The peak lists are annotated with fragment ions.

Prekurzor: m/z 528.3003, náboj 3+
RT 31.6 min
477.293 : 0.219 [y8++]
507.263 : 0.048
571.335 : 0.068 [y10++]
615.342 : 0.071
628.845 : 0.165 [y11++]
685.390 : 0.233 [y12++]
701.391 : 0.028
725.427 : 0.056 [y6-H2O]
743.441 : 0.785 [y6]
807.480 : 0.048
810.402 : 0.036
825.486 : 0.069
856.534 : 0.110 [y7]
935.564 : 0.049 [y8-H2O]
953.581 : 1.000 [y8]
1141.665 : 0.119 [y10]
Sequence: NVLDSTPLPTRLEK
Confidence: high
Modified residues: none
Elemental formula: C69H119N19O23
Calculated mass: 1581.8726 Da
Precursor mass error: +4.1 ppm
Intensity explained: 90%
Bond coverage: 6 of 13
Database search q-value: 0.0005
Residues whose order the peaks leave open: N1-V2, S5-T6, P9-K14

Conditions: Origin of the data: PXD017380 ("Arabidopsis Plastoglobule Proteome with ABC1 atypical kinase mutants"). Material from Arabidopsis thaliana was analysed. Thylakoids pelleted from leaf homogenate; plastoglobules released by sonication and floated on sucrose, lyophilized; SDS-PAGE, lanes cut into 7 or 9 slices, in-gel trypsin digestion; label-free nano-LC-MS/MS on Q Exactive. The sample: strain: Col-0; time: 2.5 weeks growth; medium: soil, 16 hour photoperiod. The digest was prepared with trypsin. Measurements were performed with Q Exactive as the instrument.